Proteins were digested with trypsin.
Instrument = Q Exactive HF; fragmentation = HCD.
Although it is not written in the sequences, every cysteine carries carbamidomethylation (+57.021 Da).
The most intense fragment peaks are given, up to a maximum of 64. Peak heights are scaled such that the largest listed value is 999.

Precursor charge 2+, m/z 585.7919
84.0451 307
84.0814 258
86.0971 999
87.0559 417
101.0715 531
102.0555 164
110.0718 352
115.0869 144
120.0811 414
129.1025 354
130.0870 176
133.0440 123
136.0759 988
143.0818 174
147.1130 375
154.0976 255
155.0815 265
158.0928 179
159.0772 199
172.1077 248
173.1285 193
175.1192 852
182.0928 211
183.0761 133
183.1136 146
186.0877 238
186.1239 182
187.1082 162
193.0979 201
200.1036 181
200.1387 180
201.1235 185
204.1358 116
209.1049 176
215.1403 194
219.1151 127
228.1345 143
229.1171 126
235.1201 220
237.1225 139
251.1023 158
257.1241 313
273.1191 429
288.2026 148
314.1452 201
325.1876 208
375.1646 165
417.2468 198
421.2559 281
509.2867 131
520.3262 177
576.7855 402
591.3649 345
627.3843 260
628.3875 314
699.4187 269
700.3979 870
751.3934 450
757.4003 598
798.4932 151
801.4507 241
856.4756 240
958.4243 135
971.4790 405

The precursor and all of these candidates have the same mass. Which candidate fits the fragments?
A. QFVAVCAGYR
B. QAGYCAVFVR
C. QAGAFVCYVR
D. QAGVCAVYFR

B, namely QAGYCAVFVR.

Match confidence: 0.99
Matched peaks: 175.1192 -> y1, 421.2559 -> y3, 520.3262 -> y4, 591.3649 -> y5, 751.3934 -> y6, 971.4790 -> y8, 200.1036 -> b2, 257.1241 -> b3, 158.0928 -> y1-NH3, 182.0928 -> b2-H2O, 183.0761 -> b2-NH3, 101.0715 -> a1, 172.1077 -> a2, 576.7855 -> p-H2O^2+, 84.0451 -> immonium Q-NH3, 120.0811 -> immonium F, 133.0440 -> immonium C(cam), 136.0759 -> immonium Y